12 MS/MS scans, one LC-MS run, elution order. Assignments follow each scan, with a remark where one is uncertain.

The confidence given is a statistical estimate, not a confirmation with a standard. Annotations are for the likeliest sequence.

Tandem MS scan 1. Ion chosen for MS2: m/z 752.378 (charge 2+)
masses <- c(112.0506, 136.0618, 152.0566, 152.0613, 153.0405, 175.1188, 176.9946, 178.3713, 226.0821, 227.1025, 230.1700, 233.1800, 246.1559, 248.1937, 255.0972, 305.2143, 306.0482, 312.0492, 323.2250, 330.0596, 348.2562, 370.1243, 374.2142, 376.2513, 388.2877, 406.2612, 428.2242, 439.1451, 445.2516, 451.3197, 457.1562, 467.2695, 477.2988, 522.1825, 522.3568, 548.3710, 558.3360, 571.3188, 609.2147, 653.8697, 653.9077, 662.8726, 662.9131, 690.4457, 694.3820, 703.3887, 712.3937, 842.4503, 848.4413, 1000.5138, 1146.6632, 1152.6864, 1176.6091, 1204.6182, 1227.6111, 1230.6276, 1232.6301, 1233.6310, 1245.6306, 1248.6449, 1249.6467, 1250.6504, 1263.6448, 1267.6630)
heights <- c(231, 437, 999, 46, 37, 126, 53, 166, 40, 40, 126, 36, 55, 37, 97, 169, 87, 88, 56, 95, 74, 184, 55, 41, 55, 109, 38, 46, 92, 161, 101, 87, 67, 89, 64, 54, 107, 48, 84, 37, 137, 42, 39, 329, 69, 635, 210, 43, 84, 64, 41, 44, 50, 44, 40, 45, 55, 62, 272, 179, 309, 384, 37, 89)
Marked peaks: y1+ (175.1188), y2+ (246.1559), whole tag (305.2143), y3+ (374.2142), b1+ (406.2612), y4-NH3+ (428.2242), y4+ (445.2516), b2+ (477.2988), y5+ (558.3360), precursor-H3PO4++ (703.3887), y8-H3PO4+ (842.4503), b6-H3PO4+ (848.4413), y10-H3PO4+ (1000.5138)
Proposed peptide: [TMTpro]-TAST[Phospho]NSIAQAR
Probability: 45%
Other possibilities: [TMTpro]-TASTNS[Phospho]IAQAR - 45%; [TMTpro]-TAS[Phospho]TNSIAQAR - 10%
The site of the modification is ambiguous.
Organism: Mus musculus

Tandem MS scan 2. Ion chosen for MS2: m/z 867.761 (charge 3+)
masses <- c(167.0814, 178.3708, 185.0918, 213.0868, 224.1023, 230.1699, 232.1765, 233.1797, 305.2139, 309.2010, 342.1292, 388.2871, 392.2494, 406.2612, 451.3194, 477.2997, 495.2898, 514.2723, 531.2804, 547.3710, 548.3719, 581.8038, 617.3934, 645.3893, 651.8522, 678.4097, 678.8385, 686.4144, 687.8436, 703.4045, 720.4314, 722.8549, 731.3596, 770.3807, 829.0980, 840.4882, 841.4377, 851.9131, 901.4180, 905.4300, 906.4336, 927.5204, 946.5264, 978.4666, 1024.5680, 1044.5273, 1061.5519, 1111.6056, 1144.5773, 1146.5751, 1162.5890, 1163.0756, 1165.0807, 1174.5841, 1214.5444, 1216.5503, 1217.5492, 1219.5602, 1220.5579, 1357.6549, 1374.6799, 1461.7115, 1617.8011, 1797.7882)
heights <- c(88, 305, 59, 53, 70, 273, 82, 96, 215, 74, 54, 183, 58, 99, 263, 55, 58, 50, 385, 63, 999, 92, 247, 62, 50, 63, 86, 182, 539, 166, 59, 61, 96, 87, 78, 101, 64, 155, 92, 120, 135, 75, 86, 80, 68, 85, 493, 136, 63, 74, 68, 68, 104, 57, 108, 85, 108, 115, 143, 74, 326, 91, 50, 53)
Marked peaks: int(SP-H2O) (167.0814), int(SP) (185.0918), int(PD) (213.0868), whole tag (305.2139), y3-H3PO4++ (309.2010), int(PED) (342.1292), b1+ (406.2612), y1+ (451.3194), b2+ (477.2997), b7++ (531.2804), y2+ (548.3719), b8++ (581.8038), y3-H3PO4+ (617.3934), b10-H2O++ (678.8385), b10++ (687.8436), b4-NH3+ (703.4045), b4+ (720.4314), b11++ (731.3596), b14++ (851.9131), b6+ (946.5264), b17-H3PO4++ (978.4666), b7-NH3+ (1044.5273), b7+ (1061.5519), b10-NH3+ (1357.6549), b10+ (1374.6799), b11+ (1461.7115)
Proposed peptide: [TMTpro]-TASRPEDTPDSPSGPSS[Phospho]PK[TMTpro]
Probability: 98%
Elemental formula: C94[13C]14H176N25[15N]4O42P
Intensity explained: 57%
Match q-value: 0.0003
Organism: Mus musculus

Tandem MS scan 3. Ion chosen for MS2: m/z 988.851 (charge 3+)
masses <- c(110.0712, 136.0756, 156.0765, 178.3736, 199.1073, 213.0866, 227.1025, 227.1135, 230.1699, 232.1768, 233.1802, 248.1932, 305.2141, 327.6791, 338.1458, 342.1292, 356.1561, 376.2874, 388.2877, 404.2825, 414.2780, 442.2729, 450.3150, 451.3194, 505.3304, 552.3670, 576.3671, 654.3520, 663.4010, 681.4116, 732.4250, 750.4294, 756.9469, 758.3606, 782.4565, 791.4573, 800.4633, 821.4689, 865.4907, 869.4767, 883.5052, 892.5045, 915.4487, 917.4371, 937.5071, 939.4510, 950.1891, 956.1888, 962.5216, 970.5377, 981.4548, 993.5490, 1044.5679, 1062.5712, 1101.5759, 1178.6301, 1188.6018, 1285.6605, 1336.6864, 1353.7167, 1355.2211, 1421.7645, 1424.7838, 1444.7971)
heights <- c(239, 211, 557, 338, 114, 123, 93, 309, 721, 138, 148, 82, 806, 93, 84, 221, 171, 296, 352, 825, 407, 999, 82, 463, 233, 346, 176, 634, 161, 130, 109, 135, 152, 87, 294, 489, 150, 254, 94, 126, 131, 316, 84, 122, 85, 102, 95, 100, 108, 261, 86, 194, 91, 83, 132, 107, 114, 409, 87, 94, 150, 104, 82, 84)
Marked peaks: whole tag (305.2141), a1+ (376.2874), b1+ (404.2825), y1+ (451.3194), b2+ (505.3304), y2+ (552.3670), b3+ (576.3671), b4+ (663.4010), y3+ (681.4116), b5-H2O+ (732.4250), b5+ (750.4294), b10++ (756.9469), y4+ (782.4565), b11-H3PO4++ (791.4573), b6+ (821.4689), y5-H2O+ (865.4907), y5+ (883.5052), b7+ (892.5045), y12-H3PO4++ (937.5071), precursor-H3PO4+++ (956.1888), y6+ (970.5377), b8+ (993.5490), b9-H2O+ (1062.5712), y7+ (1101.5759), y8+ (1188.6018), y9+ (1285.6605)
Proposed peptide: [TMTpro]-VTASSAATSK[TMTpro]S[Phospho]PSMSTTETK[TMTpro]
Probability: 98%
Elemental formula: C103[13C]21H214N25[15N]6O46PS
Intensity explained: 46%
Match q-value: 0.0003
Organism: Mus musculus

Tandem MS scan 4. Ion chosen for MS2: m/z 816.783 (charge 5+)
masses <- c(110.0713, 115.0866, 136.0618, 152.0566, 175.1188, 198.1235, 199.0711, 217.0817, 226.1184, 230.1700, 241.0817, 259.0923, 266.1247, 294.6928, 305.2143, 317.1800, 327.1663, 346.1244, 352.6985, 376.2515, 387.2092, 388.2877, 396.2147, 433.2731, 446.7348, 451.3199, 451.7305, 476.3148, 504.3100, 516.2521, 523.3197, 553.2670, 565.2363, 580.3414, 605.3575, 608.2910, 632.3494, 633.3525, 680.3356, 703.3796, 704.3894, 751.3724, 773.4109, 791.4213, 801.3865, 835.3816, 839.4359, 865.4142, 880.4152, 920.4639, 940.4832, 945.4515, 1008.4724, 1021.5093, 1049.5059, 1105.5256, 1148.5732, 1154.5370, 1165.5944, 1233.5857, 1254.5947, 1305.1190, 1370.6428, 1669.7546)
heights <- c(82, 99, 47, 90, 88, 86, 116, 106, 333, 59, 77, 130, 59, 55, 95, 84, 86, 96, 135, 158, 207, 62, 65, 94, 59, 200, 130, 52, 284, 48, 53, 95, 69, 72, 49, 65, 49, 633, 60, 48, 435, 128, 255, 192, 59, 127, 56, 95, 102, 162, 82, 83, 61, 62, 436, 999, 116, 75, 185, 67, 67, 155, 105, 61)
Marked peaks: imm. H (110.0713), y1+ (175.1188), int(SE-H2O) (199.0711), int(SE) (217.0817), y3++ (226.1184), int(EE-H2O) (241.0817), int(EE) (259.0923), int(HQ) (266.1247), whole tag (305.2143), int(PQT) (327.1663), int(SEE) (346.1244), b1+ (376.2515), b2+ (433.2731), a3+ (476.3148), b3+ (504.3100), y9++ (553.2670), int(PSDHQ) (565.2363), a4+ (605.3575), y10-H2O++ (608.2910), b4+ (633.3525), y5+ (680.3356), b5+ (704.3894), y6+ (751.3724), b6-H2O+ (773.4109), b6+ (791.4213), y14++ (835.3816), y7+ (880.4152), b7+ (920.4639), y8+ (1008.4724), a8+ (1021.5093), b8+ (1049.5059), y9+ (1105.5256), b9+ (1148.5732), y21-H3PO4++ (1154.5370), y10+ (1233.5857), b22++ (1254.5947), y24-H3PO4++ (1305.1190), y11+ (1370.6428), y14+ (1669.7546)
Proposed peptide: [TMTpro]-AGAEASEEVPQTSLSSARPGT[Phospho]PSDHQPQEATQFER
Probability: 50%
Other possibilities: [TMTpro]-AGAEASEEVPQTSLSS[Phospho]ARPGTPSDHQPQEATQFER - 20%; [TMTpro]-AGAEASEEVPQTSLS[Phospho]SARPGTPSDHQPQEATQFER - 20%
The site of the modification is ambiguous.
Organism: Mus musculus

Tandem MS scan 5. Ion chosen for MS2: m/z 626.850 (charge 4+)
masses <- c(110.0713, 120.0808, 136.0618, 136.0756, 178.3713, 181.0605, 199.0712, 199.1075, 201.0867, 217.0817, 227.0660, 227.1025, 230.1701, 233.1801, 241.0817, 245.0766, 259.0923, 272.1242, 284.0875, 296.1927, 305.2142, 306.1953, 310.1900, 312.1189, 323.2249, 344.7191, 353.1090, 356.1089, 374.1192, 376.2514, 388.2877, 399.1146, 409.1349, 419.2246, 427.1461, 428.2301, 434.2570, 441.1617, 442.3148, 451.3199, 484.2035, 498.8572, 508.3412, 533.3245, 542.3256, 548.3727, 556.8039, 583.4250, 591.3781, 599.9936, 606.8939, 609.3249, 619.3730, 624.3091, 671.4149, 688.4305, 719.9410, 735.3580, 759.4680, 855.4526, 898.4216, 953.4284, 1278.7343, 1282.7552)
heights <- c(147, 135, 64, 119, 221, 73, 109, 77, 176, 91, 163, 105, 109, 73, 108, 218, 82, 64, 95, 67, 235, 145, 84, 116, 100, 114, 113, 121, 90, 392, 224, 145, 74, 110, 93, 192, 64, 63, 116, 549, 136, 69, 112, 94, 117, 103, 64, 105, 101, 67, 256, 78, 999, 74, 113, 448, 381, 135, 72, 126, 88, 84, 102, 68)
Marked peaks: whole tag (305.2142), b1+ (376.2514), y2++ (442.3148), y1+ (451.3199), y3++ (498.8572), b3-H3PO4+ (542.3256), y5++ (606.8939), y6++ (671.4149), y7++ (719.9410), b6-H3PO4+ (855.4526), b6+ (953.4284)
Proposed peptide: [TMTpro]-APS[Phospho]PTDLPESEIK[TMTpro]K[TMTpro]
Probability: 95%
Other possibilities: [TMTpro]-APSPT[Phospho]DLPESEIK[TMTpro]K[TMTpro] - 5%
The site of the modification is ambiguous.
Elemental formula: C90[13C]21H186N19[15N]6O36P
Intensity explained: 26%
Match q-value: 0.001

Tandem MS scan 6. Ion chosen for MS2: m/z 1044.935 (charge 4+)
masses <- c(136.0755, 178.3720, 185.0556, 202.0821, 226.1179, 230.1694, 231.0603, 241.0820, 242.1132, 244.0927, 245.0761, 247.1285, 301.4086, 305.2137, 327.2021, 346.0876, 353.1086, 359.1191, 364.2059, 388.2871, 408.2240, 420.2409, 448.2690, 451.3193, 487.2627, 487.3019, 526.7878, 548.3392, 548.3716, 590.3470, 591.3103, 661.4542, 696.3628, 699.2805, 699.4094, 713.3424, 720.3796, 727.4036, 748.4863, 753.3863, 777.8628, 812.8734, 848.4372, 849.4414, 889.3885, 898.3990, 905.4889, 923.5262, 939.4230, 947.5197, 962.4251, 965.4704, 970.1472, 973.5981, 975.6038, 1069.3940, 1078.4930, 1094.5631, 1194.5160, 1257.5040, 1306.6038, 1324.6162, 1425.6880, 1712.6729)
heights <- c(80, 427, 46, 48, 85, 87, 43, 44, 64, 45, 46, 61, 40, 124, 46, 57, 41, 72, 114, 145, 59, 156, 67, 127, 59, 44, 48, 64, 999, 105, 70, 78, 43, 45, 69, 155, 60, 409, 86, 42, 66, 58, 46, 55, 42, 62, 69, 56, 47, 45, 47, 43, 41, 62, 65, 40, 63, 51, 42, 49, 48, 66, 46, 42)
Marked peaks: y2+ (247.1285), whole tag (305.2137), int(DDD) (346.0876), int(DQD) (359.1191), b4++ (364.2059), b1+ (420.2409), b7++ (526.7878), b3+ (590.3470), b8++ (591.3103), int(PVEEED) (699.2805), a4+ (699.4094), b10++ (713.3424), int(DGDK[TMTpro]) (720.3796), b4+ (727.4036), b11++ (777.8628), b14-H3PO4++ (898.3990), y5-NH3+ (905.4889), b6+ (923.5262), b15-H3PO4++ (962.4251), y7+ (1094.5631), y9-H2O+ (1306.6038), y9+ (1324.6162), b10+ (1425.6880)
Proposed peptide: [TMTpro]-DLGHPVEEEDES[Phospho]GDQEDDDDEIDDGDK[TMTpro]DQDI
Probability: 90%
Elemental formula: C153[13C]14H253N38[15N]4O80P
Intensity explained: 36%
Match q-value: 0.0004
Organism: Mus musculus

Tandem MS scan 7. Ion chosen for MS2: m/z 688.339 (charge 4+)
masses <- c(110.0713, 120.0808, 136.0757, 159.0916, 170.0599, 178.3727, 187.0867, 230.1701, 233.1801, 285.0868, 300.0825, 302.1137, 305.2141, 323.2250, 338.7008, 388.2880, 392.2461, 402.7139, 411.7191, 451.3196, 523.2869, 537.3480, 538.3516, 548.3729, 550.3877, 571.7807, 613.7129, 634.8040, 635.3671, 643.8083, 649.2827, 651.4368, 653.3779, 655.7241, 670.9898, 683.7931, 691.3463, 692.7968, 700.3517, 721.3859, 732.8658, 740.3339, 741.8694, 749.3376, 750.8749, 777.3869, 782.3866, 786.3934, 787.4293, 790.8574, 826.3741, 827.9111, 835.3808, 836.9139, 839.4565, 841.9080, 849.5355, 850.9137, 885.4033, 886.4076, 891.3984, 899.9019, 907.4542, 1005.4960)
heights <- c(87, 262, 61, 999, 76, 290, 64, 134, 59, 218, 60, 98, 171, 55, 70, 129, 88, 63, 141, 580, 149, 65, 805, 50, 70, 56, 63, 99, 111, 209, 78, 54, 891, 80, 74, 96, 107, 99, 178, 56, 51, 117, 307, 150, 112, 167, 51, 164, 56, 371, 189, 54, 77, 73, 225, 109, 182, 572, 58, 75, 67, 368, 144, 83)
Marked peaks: imm. H (110.0713), imm. W (159.0916), int(WD) (302.1137), whole tag (305.2141), b1+ (392.2461), y4-NH3++ (411.7191), y1+ (451.3196), b2+ (523.2869), y2+ (538.3516), b8-H3PO4++ (571.7807), y3-H2O+ (635.3671), b10-H3PO4++ (643.8083), b9++ (649.2827), y3+ (653.3779), b10-H2O++ (683.7931), b10++ (692.7968), b11-H3PO4++ (700.3517), b4+ (721.3859), b11-H2O++ (740.3339), b11++ (749.3376), b12-H3PO4++ (750.8749), b13-H3PO4++ (786.3934), b12-H2O++ (790.8574), b13-H2O++ (826.3741), b13++ (835.3808), y4+ (839.4565), b14-H3PO4++ (850.9137), b14++ (899.9019), b15-H3PO4++ (907.4542), b7-H3PO4+ (1005.4960)
Proposed peptide: [TMTpro]-SMPTS[Phospho]QSHGSLTAELWDSK[TMTpro]
Probability: 65%
Other possibilities: [TMTpro]-SMPTSQS[Phospho]HGSLTAELWDSK[TMTpro] - 30%
The site of the modification is ambiguous.
Organism: Mus musculus

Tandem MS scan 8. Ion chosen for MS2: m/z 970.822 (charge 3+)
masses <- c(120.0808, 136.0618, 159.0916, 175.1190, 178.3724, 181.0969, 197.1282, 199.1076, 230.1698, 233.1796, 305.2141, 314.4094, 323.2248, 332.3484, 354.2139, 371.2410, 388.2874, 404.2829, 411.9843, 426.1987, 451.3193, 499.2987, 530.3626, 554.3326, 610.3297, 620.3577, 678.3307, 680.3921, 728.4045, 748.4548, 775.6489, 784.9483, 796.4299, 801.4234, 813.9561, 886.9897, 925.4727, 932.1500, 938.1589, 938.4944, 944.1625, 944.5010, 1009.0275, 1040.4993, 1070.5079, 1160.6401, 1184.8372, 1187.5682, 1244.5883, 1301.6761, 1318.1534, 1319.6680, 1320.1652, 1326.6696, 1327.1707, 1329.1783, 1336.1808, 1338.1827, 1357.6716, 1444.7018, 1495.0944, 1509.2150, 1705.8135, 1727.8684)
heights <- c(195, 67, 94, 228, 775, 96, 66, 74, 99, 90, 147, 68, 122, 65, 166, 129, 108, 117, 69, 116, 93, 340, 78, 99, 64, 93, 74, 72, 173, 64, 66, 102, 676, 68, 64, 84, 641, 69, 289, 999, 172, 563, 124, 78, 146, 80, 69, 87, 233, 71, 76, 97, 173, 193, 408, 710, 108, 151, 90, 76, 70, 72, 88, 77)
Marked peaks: imm. F (120.0808), y1+ (175.1190), int(PV) (197.1282), whole tag (305.2141), y3-NH3+ (354.2139), y3+ (371.2410), b1+ (404.2829), int(PAEQ) (426.1987), y4+ (499.2987), b9-H3PO4++ (554.3326), y5-H2O+ (610.3297), b12-H3PO4++ (728.4045), b13-H3PO4++ (784.9483), y7+ (796.4299), b15-H3PO4++ (886.9897), y8+ (925.4727), precursor-H3PO4+++ (938.1589), b16-H3PO4++ (944.5010), b17-H3PO4++ (1009.0275), y9+ (1040.4993), y21-H3PO4++ (1070.5079), y10+ (1187.5682), y11+ (1244.5883), b10-H2O+ (1301.6761), b10+ (1319.6680), y12+ (1357.6716), y13+ (1444.7018), y15+ (1705.8135)
Proposed peptide: [TMTpro]-VLRPPGGGS[Phospho]NFSLGFDEPAEQPVR
Probability: 98%
Elemental formula: C120[13C]7H198N33[15N]2O41P
Intensity explained: 48%
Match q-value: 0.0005
Organism: Mus musculus

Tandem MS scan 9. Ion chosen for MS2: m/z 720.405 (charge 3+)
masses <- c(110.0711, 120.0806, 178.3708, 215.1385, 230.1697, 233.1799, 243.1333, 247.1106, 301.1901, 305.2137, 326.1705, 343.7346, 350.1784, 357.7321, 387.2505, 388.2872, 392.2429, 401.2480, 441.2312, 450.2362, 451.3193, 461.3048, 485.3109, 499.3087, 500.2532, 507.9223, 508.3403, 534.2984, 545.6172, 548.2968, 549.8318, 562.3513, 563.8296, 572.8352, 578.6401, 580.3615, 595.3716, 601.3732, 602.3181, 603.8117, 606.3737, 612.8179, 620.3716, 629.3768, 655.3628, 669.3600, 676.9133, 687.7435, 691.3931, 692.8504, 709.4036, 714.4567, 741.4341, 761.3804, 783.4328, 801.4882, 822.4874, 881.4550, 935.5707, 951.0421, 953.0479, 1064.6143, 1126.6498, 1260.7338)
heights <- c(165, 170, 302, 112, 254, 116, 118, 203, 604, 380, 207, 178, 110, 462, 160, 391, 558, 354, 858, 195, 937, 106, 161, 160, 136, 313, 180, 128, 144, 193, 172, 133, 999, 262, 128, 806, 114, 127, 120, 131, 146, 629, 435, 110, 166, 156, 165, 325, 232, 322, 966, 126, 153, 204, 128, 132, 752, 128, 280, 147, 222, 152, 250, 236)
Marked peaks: int(EI-CO) (215.1385), int(EI) (243.1333), b3-H3PO4++ (301.1901), whole tag (305.2137), int(PVE) (326.1705), b3++ (350.1784), b4-H3PO4++ (357.7321), b5-H3PO4++ (401.2480), b5-H2O++ (441.2312), b5++ (450.2362), y1+ (451.3193), b7-H3PO4++ (499.3087), b7++ (548.2968), y2-H2O+ (562.3513), b8-H3PO4++ (563.8296), y2+ (580.3615), b3-H3PO4+ (601.3732), b8-H2O++ (603.8117), b8++ (612.8179), b9-H3PO4++ (620.3716), b9++ (669.3600), b10-H3PO4++ (676.9133), precursor-H3PO4+++ (687.7435), y3-H2O+ (691.3931), y3+ (709.4036), b4-H3PO4+ (714.4567), b11-H3PO4++ (741.4341), b5-H3PO4+ (801.4882), y4+ (822.4874), b5-H2O+ (881.4550), y5+ (935.5707), y6+ (1064.6143), b8-H3PO4+ (1126.6498), y8+ (1260.7338)
Proposed peptide: [TMTpro]-RAS[Phospho]LSPVEILEEK[TMTpro]
Probability: 99%
Elemental formula: C80[13C]14H162N19[15N]4O31P
Intensity explained: 67%
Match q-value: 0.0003
Organism: Mus musculus

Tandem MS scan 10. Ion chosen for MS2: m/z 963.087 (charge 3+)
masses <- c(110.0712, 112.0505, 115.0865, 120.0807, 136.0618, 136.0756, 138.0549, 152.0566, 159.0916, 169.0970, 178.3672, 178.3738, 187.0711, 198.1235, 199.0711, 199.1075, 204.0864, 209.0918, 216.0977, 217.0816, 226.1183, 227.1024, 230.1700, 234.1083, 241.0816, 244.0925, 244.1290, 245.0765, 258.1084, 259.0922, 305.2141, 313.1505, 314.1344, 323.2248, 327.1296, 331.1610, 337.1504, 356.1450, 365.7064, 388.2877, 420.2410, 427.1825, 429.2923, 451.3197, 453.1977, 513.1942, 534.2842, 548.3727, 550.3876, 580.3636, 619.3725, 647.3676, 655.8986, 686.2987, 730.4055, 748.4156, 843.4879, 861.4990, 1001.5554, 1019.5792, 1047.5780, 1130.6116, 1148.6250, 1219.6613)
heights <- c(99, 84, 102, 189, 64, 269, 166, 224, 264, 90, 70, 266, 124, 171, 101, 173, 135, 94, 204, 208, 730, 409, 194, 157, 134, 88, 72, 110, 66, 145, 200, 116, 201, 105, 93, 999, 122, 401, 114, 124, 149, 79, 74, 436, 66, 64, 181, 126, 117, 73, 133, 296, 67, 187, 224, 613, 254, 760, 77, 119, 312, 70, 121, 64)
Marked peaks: imm. W (159.0916), int(AP) (169.0970), int(AD) (187.0711), int(PQ-CO) (198.1235), int(PE-CO) (199.1075), int(PE-H2O) (209.0918), y2-H2O+ (216.0977), y2-NH3+ (217.0816), int(PQ) (226.1183), int(PE) (227.1024), y2+ (234.1083), int(EE-H2O) (241.0816), int(EGG) (244.0925), int(AGE) (258.1084), int(EE) (259.0922), whole tag (305.2141), y3-H2O+ (313.1505), y3-NH3+ (314.1344), y3+ (331.1610), int(PEE) (356.1450), b1+ (420.2410), int(EAPE) (427.1825), int(PEEP) (453.1977), b2+ (534.2842), a3+ (619.3725), b3+ (647.3676), y6+ (686.2987), b4-H2O+ (730.4055), b4+ (748.4156), b5-H2O+ (843.4879), b5+ (861.4990), a6+ (1019.5792), b6+ (1047.5780), b7-H2O+ (1130.6116), b7+ (1148.6250), b8+ (1219.6613)
Proposed peptide: [TMTpro]-DNLTLWTADS[Phospho]AGEEGGEAPEEPQS
Probability: 90%
Elemental formula: C112[13C]7H181N28[15N]2O51P
Intensity explained: 70%
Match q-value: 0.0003
Organism: Mus musculus

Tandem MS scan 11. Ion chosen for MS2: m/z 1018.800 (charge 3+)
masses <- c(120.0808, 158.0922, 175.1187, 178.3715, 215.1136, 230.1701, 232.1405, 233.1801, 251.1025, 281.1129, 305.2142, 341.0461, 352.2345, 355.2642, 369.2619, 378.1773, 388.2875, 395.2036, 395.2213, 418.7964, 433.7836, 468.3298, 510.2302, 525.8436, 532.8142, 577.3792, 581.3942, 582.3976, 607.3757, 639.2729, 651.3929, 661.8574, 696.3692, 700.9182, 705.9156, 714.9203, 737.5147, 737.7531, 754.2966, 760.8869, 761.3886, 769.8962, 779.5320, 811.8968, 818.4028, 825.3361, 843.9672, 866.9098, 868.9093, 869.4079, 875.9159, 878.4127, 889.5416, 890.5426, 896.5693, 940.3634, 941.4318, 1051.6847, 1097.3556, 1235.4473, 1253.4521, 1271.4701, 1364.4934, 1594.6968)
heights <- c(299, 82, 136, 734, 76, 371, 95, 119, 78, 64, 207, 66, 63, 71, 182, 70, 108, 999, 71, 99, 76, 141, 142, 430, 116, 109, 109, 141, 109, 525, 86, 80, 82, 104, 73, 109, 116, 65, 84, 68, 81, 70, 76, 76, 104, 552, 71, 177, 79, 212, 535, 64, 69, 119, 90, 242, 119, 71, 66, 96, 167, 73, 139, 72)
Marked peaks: imm. F (120.0808), y1-NH3+ (158.0922), y1+ (175.1187), y2-NH3+ (215.1136), y2+ (232.1405), whole tag (305.2142), b1++ (369.2619), y3-NH3+ (378.1773), y3+ (395.2036), b2++ (418.7964), b3++ (468.3298), y4+ (510.2302), b4++ (525.8436), b5++ (607.3757), y5+ (639.2729), b7-H3PO4++ (705.9156), b1+ (737.5147), y6+ (754.2966), y7+ (825.3361), y8+ (940.3634), y11-H2O+ (1253.4521), y11+ (1271.4701)
Proposed peptide: [TMTpro]-K[TMTpro]VVDYS[Phospho]QFQESDDADEDYGR
Probability: 65%
Other possibilities: [TMTpro]-K[TMTpro]VVDYSQFQES[Phospho]DDADEDYGR - 30%
The site of the modification is ambiguous.
Organism: Mus musculus

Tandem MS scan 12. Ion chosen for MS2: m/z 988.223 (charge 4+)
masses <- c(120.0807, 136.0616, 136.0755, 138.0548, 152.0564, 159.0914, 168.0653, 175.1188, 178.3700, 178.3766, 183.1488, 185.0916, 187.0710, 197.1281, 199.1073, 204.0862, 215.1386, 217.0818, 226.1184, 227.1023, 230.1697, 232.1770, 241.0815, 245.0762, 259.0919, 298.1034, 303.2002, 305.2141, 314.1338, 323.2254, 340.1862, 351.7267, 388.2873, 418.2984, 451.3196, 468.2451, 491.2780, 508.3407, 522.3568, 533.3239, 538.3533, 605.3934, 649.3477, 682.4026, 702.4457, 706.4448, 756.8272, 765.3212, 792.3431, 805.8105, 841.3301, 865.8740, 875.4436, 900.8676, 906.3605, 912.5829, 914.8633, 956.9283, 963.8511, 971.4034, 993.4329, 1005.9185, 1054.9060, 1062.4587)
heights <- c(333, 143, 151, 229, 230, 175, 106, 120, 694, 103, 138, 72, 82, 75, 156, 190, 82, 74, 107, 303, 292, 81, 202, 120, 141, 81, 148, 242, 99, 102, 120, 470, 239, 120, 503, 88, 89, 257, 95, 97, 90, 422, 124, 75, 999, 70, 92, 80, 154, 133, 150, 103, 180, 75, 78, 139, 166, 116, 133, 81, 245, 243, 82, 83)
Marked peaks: imm. F (120.0807), y3++ (303.2002), whole tag (305.2141), int(SPE) (314.1338), int(PEI) (340.1862), y4++ (351.7267), b1+ (418.2984), y1+ (451.3196), int(PEIQ) (468.2451), y2+ (508.3407), b2+ (533.3239), y3+ (605.3934), y4+ (702.4457), b11-H3PO4++ (805.8105), b12-H3PO4++ (841.3301), y6+ (912.5829), b13-H3PO4++ (914.8633), b13++ (963.8511), b14-H3PO4++ (971.4034), b15-H2O++ (1054.9060)
Proposed peptide: [TMTpro]-LDS[Phospho]ETES[Phospho]DHDDAFLSIMSPEIQLPLPPGK[TMTpro]
Probability: 45%
Other possibilities: [TMTpro]-LDS[Phospho]ET[Phospho]ESDHDDAFLSIMSPEIQLPLPPGK[TMTpro] - 30%; [TMTpro]-LDSET[Phospho]ES[Phospho]DHDDAFLSIMSPEIQLPLPPGK[TMTpro] - 15%
The site of the modification is ambiguous.
Organism: Mus musculus

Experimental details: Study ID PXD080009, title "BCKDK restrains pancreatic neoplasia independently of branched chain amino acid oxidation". Organism(s): Mus musculus. Sample details: material: pancreas tissue; extract: phosphopeptide enrichment (Fe-NTA). Enzyme: trypsin. The peptide ions were fragmented by HCD; the mass spectrometer was Orbitrap Fusion Lumos.